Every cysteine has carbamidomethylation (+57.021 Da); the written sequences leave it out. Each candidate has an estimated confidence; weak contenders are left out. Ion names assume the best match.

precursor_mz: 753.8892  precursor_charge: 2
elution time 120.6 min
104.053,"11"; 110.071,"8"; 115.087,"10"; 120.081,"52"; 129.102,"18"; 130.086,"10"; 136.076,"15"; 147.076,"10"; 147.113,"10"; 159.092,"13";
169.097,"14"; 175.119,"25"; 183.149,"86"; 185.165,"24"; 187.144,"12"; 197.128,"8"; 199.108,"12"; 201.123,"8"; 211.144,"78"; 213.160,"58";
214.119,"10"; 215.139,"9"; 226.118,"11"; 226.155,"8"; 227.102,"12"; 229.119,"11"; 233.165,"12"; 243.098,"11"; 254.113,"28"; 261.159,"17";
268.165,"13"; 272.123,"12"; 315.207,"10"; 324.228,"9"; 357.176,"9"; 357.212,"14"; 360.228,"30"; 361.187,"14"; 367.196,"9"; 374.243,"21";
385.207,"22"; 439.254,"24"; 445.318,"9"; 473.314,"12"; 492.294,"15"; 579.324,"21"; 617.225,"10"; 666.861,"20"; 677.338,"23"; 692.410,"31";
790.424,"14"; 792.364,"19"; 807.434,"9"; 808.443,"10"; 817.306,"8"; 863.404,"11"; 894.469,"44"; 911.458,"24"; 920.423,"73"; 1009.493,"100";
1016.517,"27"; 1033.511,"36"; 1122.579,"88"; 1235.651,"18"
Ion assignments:
y1 175.119
y4 492.294
y5 579.324
y6 692.410
y7 807.434
y8 894.469
y9 1009.493
y10 1122.579
y11 1235.651
y12++ 666.861
b3 272.123
b4 385.207
b3-H2O 254.113
b4-H2O 367.196
a2 147.076
a4 357.212
int(PLL) 324.228
int(PLLD) 439.254
imm F 120.081
Leading candidate: SSPLLDSDLSFGLR (0.90)
PTMs: none
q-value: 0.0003
Source protein: Syntrophin alpha 1 (snta1, A0A8C4F4U0)
Measured neutral mass: 1505.764 Da
Likely interfering peptide: VLFLLGADAGCITR (2+, m/z 753.41): b2 213.160, b3 360.228, b4 473.314, y6 677.338, y7 792.364, y8 863.404, y9 920.423, y10 1033.511

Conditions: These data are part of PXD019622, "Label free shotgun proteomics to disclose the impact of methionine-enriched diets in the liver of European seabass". Sampled organism(s): Dicentrarchus labrax. The sample: material: liver; time: 85 days of feeding. Protein cleavage by trypsin. Recorded on Q Exactive.